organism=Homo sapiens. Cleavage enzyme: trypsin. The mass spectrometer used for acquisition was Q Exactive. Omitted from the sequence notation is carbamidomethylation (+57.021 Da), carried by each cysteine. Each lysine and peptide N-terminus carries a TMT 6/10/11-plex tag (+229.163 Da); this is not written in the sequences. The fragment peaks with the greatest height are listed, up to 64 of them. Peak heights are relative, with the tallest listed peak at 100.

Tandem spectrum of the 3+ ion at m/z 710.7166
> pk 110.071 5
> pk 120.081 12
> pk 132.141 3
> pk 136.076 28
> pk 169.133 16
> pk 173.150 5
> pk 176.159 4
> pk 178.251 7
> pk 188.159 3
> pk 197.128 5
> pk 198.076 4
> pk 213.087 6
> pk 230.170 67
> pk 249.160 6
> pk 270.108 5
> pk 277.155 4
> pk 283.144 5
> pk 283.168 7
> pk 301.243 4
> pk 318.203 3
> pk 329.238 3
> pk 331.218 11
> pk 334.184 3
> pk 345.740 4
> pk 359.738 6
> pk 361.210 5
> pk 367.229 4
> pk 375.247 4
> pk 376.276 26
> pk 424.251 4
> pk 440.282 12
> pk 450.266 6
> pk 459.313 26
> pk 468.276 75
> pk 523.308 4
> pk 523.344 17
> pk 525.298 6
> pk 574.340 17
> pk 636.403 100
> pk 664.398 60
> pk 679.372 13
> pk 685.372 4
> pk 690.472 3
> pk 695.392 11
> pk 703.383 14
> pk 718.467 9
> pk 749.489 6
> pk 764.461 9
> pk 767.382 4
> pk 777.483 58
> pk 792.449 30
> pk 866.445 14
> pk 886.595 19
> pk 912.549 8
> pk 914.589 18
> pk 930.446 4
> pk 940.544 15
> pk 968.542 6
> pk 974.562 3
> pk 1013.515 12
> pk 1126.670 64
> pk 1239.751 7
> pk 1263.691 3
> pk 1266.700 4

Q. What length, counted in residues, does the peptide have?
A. Length: 13 residues.

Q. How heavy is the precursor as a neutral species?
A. 2129.128 Da, the result of (m/z minus 1.00728) times 3.

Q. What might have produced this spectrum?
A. THPVLYLFYEDM[+15.9949]K [99%]

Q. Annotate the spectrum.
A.
  376.276 y1 +K
  523.308 y2 +M[+15.9949]
  767.382 y4 +ED
  930.446 y5 +Y
  331.218 b1 +T
  468.276 b2 +H
  283.168 b3++ +P
  664.398 b4 +V
  777.483 b5 +L
  940.544 b6 +Y
  459.313 y2-CH4SO
  574.340 y3-CH4SO
  703.383 y4-CH4SO
  866.445 y5-CH4SO
  1013.515 y6-CH4SO
  450.266 b2-H2O
  440.282 a2
  636.403 a4
  749.489 a5
  912.549 a6
  334.184 internal HPV
  110.071 immonium H
  120.081 immonium F
  136.076 immonium Y
  230.170 tag ion

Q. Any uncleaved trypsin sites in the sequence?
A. None present.

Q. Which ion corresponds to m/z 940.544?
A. The signal at m/z 940.544 is annotated b6: the first 6 residues (THPVLY), charge 1+.